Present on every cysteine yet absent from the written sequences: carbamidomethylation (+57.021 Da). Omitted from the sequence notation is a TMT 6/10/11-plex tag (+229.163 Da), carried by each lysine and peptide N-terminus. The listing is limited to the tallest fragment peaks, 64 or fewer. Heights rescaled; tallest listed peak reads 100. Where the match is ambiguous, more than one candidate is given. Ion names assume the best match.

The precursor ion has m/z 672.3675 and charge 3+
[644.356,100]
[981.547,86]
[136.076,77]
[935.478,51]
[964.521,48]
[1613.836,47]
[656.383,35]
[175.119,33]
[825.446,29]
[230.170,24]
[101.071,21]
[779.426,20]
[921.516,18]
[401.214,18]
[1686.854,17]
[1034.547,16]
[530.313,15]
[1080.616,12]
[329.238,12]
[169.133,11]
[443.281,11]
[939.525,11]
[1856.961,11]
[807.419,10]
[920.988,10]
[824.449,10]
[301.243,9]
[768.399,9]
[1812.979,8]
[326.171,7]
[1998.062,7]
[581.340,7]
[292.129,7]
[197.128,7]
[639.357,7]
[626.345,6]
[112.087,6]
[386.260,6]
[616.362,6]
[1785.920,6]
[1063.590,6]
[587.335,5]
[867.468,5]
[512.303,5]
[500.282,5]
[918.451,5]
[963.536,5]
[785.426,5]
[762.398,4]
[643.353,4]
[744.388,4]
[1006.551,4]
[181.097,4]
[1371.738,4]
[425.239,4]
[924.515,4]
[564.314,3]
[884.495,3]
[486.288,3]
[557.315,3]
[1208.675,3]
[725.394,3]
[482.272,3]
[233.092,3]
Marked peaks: 644.356 is b5; 981.547 is y8; 136.076 is Imm-Y; 935.478 is b7; 964.521 is y8-17; 656.383 is y5; 175.119 is y1; 230.170 is cleaved tag; 101.071 is Imm-Q; 779.426 is a6; 401.214 is y3; 1686.854 is y15; 1034.547 is b8; 530.313 is b4; 1080.616 is y9; 329.238 is b1; 169.133 is internal VP-28; 443.281 is b3; 807.419 is b6; 920.988 is b15(2+); 301.243 is a1; 768.399 is y6-17; 326.171 is internal PVE; 581.340 is internal PVEVR; 292.129 is internal YQ; 197.128 is internal VP; 639.357 is y5-17; 626.345 is b5-18; 112.087 is Imm-R-17; 386.260 is b2; 616.362 is a5; 1063.590 is y9-17; 867.468 is y7-17; 512.303 is b4-18; 918.451 is b7-17; 963.536 is y8-18; 785.426 is y6; 1006.551 is a8; 1371.738 is y11; 425.239 is internal VPVE; 884.495 is y7; 557.315 is y4; 1208.675 is y10; 482.272 is y8-18(2+)
Candidates: {"VGGSNYQVPVEVRPER": "99%"}
Mods: only the fixed ones
Mass error: +0.4 ppm
Bonds covered: 14 of 15
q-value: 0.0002
Protein: Small ribosomal subunit protein uS7 (rpsG, P66615)
Location: 80-95
Protein's organism: Staphylococcus aureus

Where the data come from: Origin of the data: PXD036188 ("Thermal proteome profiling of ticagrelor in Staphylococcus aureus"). Species of origin: Staphylococcus aureus. Experimental condition: tmt mix: ticagrelor doses and temperatures (2D thermal proteome profiling). Digested with trypsin. The peptides were measured on Q Exactive.